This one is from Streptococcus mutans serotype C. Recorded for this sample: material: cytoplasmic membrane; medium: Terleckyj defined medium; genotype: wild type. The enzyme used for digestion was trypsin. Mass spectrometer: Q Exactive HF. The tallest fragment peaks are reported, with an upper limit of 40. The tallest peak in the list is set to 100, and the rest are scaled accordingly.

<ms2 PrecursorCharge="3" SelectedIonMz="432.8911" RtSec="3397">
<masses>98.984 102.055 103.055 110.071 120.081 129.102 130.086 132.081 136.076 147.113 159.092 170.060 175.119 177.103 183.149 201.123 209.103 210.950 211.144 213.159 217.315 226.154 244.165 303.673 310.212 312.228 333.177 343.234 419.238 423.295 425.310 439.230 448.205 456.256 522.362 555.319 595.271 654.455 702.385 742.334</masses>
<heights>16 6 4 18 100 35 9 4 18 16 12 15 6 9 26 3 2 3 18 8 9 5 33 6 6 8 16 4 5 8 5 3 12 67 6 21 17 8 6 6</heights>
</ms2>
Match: RAIDVFFDGEK
Probability: 99%
Theoretical neutral mass: 1295.6510 Da; Bond coverage: 6 of 10; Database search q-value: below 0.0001; Protein: pyridoxal kinase (IGS65_008065, A0AAX1K207); Organism: Streptococcus mutans; Order not fixed by the main ion series: R1-D4, G9-E10
Peak identities: 120.081 = F immonium, 456.256 = b4, 129.102 = y1-H2O, 555.319 = b5, 595.271 = y5, 333.177 = y3, 147.113 = y1, 448.205 = y4, 130.086 = y1-NH3, 102.055 = E immonium, 702.385 = b6, 742.334 = y6, 439.230 = b4-NH3